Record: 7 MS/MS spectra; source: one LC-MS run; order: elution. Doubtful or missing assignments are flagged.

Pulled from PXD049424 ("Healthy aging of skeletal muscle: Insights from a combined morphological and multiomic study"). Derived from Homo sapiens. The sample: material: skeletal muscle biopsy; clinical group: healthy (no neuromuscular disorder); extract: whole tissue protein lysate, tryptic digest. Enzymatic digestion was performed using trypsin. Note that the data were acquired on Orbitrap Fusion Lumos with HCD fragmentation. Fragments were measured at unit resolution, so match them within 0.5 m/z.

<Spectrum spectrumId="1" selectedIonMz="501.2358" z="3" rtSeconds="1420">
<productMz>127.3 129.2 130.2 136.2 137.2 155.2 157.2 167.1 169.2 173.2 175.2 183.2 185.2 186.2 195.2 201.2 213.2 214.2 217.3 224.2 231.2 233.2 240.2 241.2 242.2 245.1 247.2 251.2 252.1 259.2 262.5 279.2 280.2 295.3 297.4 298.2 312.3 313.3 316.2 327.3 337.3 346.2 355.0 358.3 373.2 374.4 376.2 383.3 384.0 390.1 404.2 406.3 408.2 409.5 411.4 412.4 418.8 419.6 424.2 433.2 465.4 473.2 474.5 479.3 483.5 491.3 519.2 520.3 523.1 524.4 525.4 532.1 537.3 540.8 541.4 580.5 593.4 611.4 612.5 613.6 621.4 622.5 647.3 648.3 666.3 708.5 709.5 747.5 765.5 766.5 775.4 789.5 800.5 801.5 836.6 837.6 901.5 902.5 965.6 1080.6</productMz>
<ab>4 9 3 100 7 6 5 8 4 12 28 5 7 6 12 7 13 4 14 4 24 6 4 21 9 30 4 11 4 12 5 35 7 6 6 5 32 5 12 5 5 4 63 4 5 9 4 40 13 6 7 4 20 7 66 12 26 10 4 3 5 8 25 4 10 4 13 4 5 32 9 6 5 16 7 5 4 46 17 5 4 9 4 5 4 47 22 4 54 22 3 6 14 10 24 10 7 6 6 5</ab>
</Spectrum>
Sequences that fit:
  Q[Deamidated]EYDEAGPSIVHR [0.90]
Theoretical neutral mass: 1500.6845 Da; Mass error: +0.7 ppm; Matched intensity: 63%; Residues the ladder does not order: Q1-E2
What each peak is: [(136.2, "immonium Y"), (175.2, "y1"), (231.2, "a2"), (241.2, "b2-H2O"), (259.2, "b2"), (295.3, "y2-NH3"), (312.3, "y2"), (355.0, "y6 2+"), (374.4, "y7-H2O 2+"), (383.3, "y7 2+"), (404.2, "b3-H2O"), (411.4, "y3"), (412.4, "y3 13C"), (418.8, "y8 2+"), (474.5, "y9-H2O 2+"), (483.5, "y9 2+"), (519.2, "b4-H2O"), (524.4, "y4"), (525.4, "y4 13C"), (540.8, "y10 2+"), (593.4, "y5-H2O"), (611.4, "y5"), (612.5, "y5 13C"), (622.5, "y11 2+"), (648.3, "b5-H2O"), (666.3, "b5"), (708.5, "y6"), (709.5, "y6 13C"), (765.5, "y7"), (766.5, "y7 13C"), (836.6, "y8"), (837.6, "y8 13C"), (965.6, "y9"), (1080.6, "y10")]

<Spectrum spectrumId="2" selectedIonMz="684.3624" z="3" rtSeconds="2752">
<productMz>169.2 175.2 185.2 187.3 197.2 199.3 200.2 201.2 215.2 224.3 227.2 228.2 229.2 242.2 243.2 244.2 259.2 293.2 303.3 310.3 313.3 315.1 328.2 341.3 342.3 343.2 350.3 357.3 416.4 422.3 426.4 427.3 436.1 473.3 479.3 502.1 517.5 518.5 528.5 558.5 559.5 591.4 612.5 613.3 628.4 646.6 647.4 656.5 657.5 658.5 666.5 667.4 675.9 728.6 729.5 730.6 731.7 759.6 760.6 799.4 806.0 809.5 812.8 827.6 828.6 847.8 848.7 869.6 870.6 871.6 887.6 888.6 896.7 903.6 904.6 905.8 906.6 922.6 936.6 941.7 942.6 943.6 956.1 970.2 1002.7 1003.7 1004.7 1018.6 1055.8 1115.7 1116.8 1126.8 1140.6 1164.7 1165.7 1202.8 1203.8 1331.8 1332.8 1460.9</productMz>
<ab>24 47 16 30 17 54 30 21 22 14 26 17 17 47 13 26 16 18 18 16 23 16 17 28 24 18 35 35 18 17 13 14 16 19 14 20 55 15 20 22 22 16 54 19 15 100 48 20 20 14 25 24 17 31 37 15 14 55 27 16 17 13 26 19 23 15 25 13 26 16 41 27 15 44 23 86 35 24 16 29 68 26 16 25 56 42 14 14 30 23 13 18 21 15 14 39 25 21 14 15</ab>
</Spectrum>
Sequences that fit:
  IKN[Deamidated]AYEESLDQLETLKR [0.90]
  IKNAYEESLDQLETLKR with an M+1 precursor [0.05]
Theoretical neutral mass: 2050.0583 Da; Mass error: +3.5 ppm; Matched intensity: 43%; Residues the ladder does not order: I1-K2
What each peak is (top candidate): [(175.2, "y1"), (224.3, "b2-H2O"), (242.2, "b2"), (303.3, "y2"), (357.3, "b3"), (416.4, "y3"), (502.1, "y8 2+"), (517.5, "y4"), (518.5, "y4 13C"), (558.5, "y9 2+"), (591.4, "b5"), (628.4, "y5-H2O"), (646.6, "y5"), (647.4, "y5 13C"), (666.5, "y11 2+"), (759.6, "y6"), (760.6, "y6 13C"), (809.5, "b14-H2O 2+"), (812.8, "y13 2+"), (869.6, "y7-H2O"), (870.6, "y7-NH3"), (871.6, "y7-NH3 13C"), (887.6, "y7"), (888.6, "y7 13C"), (905.8, "y15 2+"), (936.6, "b8"), (1002.7, "y8"), (1003.7, "y8 13C"), (1115.7, "y9"), (1116.8, "y9 13C"), (1164.7, "b10"), (1202.8, "y10"), (1203.8, "y10 13C"), (1331.8, "y11"), (1332.8, "y11 13C"), (1460.9, "y12")]

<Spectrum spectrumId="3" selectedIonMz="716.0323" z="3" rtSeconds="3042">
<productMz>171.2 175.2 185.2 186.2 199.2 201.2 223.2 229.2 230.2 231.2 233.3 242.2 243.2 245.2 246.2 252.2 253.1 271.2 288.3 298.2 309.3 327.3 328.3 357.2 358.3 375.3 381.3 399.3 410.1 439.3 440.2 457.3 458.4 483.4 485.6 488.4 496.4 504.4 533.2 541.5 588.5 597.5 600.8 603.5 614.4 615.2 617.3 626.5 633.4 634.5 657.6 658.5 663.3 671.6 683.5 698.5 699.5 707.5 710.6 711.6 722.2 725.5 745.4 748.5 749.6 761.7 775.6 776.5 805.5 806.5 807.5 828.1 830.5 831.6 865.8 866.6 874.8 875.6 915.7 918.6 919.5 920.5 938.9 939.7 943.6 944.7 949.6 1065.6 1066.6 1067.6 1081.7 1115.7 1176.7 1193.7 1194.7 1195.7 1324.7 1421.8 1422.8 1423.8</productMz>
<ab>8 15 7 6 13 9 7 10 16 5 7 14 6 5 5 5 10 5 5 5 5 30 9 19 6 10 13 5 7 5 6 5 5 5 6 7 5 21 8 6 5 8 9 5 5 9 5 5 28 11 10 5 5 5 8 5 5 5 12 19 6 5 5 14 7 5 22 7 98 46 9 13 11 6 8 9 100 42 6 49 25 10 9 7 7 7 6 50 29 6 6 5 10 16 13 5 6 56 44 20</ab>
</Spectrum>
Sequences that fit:
  [Formyl]-ELKPTKPMQFLGDEETVR [0.45]
What each peak is: [(175.2, "y1"), (253.1, "b2-H2O or y4 2+"), (271.2, "b2"), (375.3, "y3"), (381.3, "b3-H2O"), (399.3, "b3"), (496.4, "b4"), (504.4, "y4"), (541.5, "b9 2+"), (597.5, "b5"), (615.2, "b10 2+"), (633.4, "y5"), (634.5, "y5 13C"), (671.6, "b11 2+"), (707.5, "b6-H2O"), (711.6, "y12 2+"), (725.5, "b6"), (748.5, "y6"), (749.6, "y6 13C"), (775.6, "y13 2+"), (805.5, "y7"), (806.5, "y7 13C"), (874.8, "y15 2+"), (918.6, "y8"), (919.5, "y8 13C"), (938.9, "y16 2+"), (1065.6, "y9"), (1066.6, "y9 13C"), (1081.7, "b9"), (1176.7, "y10-NH3"), (1193.7, "y10"), (1194.7, "y10 13C"), (1324.7, "y11"), (1421.8, "y12"), (1422.8, "y12 13C")]

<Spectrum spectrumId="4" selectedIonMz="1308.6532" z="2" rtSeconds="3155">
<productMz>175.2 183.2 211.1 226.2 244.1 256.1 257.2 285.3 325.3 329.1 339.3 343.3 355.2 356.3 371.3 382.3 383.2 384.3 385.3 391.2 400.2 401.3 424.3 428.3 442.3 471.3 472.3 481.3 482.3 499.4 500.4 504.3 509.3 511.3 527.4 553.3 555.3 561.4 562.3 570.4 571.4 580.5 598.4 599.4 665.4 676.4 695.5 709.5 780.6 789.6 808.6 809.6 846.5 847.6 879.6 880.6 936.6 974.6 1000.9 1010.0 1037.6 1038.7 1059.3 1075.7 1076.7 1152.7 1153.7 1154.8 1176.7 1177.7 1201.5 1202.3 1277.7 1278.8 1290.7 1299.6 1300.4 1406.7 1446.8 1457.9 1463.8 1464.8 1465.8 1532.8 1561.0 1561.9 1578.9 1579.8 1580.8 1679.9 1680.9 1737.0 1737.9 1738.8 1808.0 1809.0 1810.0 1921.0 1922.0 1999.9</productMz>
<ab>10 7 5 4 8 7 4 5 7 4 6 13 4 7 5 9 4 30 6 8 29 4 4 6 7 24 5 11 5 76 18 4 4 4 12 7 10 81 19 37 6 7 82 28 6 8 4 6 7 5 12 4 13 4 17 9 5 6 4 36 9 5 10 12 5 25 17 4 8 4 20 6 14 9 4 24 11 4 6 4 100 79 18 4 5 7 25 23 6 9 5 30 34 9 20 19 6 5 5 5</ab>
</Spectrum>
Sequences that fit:
  VDKGVVPLAGTDGETTTQGLDGLSER with an M+1 precursor [0.55]
What each peak is: [(175.2, "y1"), (325.3, "b3-H2O"), (343.3, "b3"), (382.3, "b4-H2O"), (391.2, "y3"), (400.2, "b4"), (401.3, "b4 13C"), (471.3, "a5"), (481.3, "b5-H2O"), (499.4, "b5"), (500.4, "b5 13C"), (504.3, "y4"), (561.4, "y5"), (562.3, "y5 13C"), (570.4, "a6"), (580.5, "b6-H2O"), (598.4, "b6"), (599.4, "b6 13C"), (676.4, "y6"), (695.5, "b7"), (780.6, "a8"), (789.6, "y7"), (808.6, "b8"), (809.6, "b8 13C"), (846.5, "y8"), (847.6, "y8 13C"), (879.6, "b9"), (880.6, "b9 13C"), (936.6, "b10"), (974.6, "y9"), (1037.6, "b11"), (1038.7, "b11 13C"), (1059.3, "y21 2+"), (1075.7, "y10"), (1076.7, "y10 13C"), (1152.7, "b12"), (1153.7, "b12 13C"), (1176.7, "y11"), (1177.7, "y11 13C"), (1201.5, "y24 2+"), (1277.7, "y12"), (1278.8, "y12 13C"), (1299.6, "prec-H2O 2+"), (1406.7, "y13"), (1446.8, "y14-NH3"), (1463.8, "y14"), (1464.8, "y14 13C"), (1578.9, "y15"), (1579.8, "y15 13C"), (1679.9, "y16"), (1680.9, "y16 13C"), (1737.0, "y17"), (1737.9, "y17 13C"), (1808.0, "y18"), (1921.0, "y19")]

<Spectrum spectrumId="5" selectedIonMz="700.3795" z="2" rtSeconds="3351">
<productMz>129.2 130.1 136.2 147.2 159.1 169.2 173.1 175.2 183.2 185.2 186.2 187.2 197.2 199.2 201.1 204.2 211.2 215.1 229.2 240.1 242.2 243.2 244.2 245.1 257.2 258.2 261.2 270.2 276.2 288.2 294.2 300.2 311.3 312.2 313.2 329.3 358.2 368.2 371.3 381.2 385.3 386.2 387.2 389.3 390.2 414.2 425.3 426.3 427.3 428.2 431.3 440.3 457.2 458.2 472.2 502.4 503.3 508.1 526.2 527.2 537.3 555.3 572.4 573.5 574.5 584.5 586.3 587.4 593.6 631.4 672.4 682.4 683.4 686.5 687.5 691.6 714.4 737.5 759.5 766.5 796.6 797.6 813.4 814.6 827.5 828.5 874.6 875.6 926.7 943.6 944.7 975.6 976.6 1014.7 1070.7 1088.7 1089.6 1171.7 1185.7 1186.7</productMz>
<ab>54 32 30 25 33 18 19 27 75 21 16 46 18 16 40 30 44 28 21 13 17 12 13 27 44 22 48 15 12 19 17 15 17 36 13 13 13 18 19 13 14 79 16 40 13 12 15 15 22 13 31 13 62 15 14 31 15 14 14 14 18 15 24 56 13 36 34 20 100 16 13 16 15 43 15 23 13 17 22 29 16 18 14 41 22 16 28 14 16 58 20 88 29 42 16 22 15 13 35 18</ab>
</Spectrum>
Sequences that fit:
  [Formyl]-LDEAEQLALKGGK [0.45]
  [Formyl]-LDEAEQIALKGGK [0.45]
These differ only by I and L, which have the same mass.
What each peak is (top candidate): [(129.2, "y1-H2O"), (147.2, "y1"), (204.2, "y2"), (229.2, "a2"), (244.2, "y3-NH3"), (257.2, "b2"), (261.2, "y3"), (358.2, "a3"), (368.2, "b3-H2O"), (371.3, "y4-H2O"), (386.2, "b3"), (387.2, "b3 13C"), (389.3, "y4"), (390.2, "y4 13C"), (457.2, "b4"), (458.2, "b4 13C"), (502.4, "y5"), (508.1, "y10 2+"), (572.4, "y11 2+"), (573.5, "y6"), (574.5, "y6 13C"), (586.3, "b5"), (686.5, "y7"), (687.5, "y7 13C"), (691.6, "prec-H2O 2+"), (714.4, "b6"), (814.6, "y8"), (827.5, "b7"), (943.6, "y9"), (944.7, "y9 13C"), (1014.7, "y10")]

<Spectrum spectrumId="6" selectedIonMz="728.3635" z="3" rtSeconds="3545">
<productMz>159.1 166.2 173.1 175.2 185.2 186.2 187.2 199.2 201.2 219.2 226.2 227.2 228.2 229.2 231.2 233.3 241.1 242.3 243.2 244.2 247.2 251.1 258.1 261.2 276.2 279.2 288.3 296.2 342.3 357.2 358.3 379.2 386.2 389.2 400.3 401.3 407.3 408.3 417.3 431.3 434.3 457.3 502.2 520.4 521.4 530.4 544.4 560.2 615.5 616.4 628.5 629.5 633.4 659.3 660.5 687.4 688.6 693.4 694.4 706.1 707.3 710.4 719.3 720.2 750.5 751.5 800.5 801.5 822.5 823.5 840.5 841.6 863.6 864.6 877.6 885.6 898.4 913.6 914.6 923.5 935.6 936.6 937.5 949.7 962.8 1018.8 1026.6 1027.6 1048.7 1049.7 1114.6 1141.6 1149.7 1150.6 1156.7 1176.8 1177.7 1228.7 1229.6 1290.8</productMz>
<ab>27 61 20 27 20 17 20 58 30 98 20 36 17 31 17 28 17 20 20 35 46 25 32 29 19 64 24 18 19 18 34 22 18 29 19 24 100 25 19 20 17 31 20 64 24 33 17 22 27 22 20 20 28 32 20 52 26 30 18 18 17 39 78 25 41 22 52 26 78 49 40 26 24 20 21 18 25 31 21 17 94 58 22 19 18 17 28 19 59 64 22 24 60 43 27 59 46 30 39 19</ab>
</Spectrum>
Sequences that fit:
  RMEAQALLQDYISTQSAKE with an M+1 precursor [0.85]
Theoretical neutral mass: 2181.0736 Da; Matched intensity: 17%; Source protein: Alanyl-tRNA editing protein Aarsd1 (AARSD1, Q9BTE6); Protein's organism: Homo sapiens; Residues the ladder does not order: R1-M2, A4-A6, S13-Q15, S16-A17, K18-E19
What each peak is: [(276.2, "y2"), (288.3, "b2"), (389.2, "a3"), (417.3, "b3"), (434.3, "y4"), (457.3, "b8 2+"), (544.4, "y5-H2O"), (687.4, "b6"), (688.6, "b6 13C"), (750.5, "y7"), (751.5, "y7 13C"), (800.5, "b7"), (801.5, "b7 13C"), (863.6, "y8"), (913.6, "b8"), (914.6, "b8 13C"), (1026.6, "y9"), (1027.6, "y9 13C"), (1141.6, "y10"), (1156.7, "b10")]

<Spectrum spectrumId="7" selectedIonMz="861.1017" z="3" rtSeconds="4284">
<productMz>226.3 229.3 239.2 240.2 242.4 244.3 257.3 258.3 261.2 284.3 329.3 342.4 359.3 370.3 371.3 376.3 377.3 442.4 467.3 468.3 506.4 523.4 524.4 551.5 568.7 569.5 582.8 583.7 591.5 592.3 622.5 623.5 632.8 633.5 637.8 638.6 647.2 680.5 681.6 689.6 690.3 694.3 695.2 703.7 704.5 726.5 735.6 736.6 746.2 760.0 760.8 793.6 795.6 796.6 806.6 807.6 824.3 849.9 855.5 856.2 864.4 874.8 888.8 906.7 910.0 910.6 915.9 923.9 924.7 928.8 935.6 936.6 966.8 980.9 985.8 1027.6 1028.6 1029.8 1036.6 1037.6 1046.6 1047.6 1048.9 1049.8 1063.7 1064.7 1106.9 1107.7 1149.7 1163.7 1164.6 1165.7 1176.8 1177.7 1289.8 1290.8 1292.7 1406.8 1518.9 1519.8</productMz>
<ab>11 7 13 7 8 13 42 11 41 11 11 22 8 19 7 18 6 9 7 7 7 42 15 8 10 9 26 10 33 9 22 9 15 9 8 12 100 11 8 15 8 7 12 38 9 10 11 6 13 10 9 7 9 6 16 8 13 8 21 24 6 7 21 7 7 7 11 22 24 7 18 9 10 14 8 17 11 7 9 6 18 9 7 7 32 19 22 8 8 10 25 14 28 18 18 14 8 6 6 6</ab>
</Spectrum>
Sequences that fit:
  [Formyl]-NNIDKLEGDHQLIQEALVFDNK [0.85]
Theoretical neutral mass: 2580.2820 Da; Mass error: +0.5 ppm; Matched intensity: 62%; Source protein: Alpha-actinin-2 (ACTN2, P35609); Protein's organism: Homo sapiens; Residues the ladder does not order: N1-N2, D4-L6, E7-D9, N21-K22
What each peak is: [(229.3, "a2"), (239.2, "b2-H2O"), (244.3, "y2-NH3"), (257.3, "b2"), (261.2, "y2"), (342.4, "a3"), (359.3, "y3-NH3"), (370.3, "b3"), (371.3, "b3 13C"), (376.3, "y3"), (377.3, "y3 13C"), (467.3, "b4-H2O"), (506.4, "y4-NH3"), (523.4, "y4"), (524.4, "y4 13C"), (582.8, "b10 2+"), (622.5, "y5"), (623.5, "y5 13C"), (647.2, "b11 2+"), (703.7, "b12 2+"), (726.5, "b6"), (735.6, "y6"), (736.6, "y6 13C"), (760.0, "b13 2+"), (806.6, "y7"), (807.6, "y7 13C"), (824.3, "b14 2+"), (888.8, "b15 2+"), (928.8, "y16 2+"), (935.6, "y8"), (936.6, "y8 13C"), (980.9, "b17 2+"), (1027.6, "b9"), (1028.6, "b9 13C"), (1046.6, "y9-NH3"), (1047.6, "y9-NH3 13C"), (1063.7, "y9"), (1064.7, "y9 13C"), (1106.9, "y19 2+"), (1164.6, "b10"), (1165.7, "b10 13C"), (1176.8, "y10"), (1177.7, "y10 13C"), (1289.8, "y11"), (1290.8, "y11 13C"), (1292.7, "b11"), (1518.9, "b13"), (1519.8, "b13 13C")]